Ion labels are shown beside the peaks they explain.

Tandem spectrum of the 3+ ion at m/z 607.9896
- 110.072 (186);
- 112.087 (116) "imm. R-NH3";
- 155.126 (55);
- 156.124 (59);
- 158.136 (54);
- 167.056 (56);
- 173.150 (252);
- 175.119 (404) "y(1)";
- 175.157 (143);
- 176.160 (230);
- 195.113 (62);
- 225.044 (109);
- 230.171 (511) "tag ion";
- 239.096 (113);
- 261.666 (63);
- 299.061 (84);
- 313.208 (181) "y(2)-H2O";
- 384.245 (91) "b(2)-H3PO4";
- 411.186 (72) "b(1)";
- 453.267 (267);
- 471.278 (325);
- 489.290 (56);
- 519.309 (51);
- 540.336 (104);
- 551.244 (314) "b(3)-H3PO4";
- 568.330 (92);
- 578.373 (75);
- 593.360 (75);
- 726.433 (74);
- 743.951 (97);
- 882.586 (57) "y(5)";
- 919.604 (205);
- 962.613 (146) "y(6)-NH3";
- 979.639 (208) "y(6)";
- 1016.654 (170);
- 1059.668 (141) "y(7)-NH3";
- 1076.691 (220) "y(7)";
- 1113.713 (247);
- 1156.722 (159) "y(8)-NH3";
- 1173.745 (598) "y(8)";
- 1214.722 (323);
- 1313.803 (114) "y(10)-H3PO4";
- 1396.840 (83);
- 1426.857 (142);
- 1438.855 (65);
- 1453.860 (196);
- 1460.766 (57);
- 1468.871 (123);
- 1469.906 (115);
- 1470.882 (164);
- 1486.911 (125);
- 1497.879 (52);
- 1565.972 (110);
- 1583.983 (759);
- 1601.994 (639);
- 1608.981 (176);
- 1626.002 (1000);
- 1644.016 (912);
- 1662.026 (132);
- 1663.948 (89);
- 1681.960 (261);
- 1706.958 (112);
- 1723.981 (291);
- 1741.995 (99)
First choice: (+229.16)-T(+79.97)AS(+79.97)PPPPPK(+229.16)RR (99%)
Mods: a TMT 6/10/11-plex tag on the N-terminus, phosphorylation on T1, phosphorylation on S3 and a TMT 6/10/11-plex tag on K9
Formula: C69[13C]8H132N20[15N]2O24P2
Explained intensity: 26%
Bonds covered: 6 of 10
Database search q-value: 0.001
From protein: Serine/arginine repetitive matrix protein 1 (SRRM1, Q8IYB3)
Protein positions: 614-624
Organism: Homo sapiens
Precursor neutral mass: 1820.947 Da
Residues whose order the peaks leave open: A2-S3, P7-R10

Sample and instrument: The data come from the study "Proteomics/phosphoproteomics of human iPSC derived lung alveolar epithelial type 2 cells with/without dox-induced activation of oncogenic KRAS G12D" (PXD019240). The sample was sourced from Homo sapiens. Protease used: trypsin. The instrument in this experiment was Q Exactive HF-X. These are deconvoluted peaks, so an ion of higher charge, the precursor included, can appear at its 1+ m/z.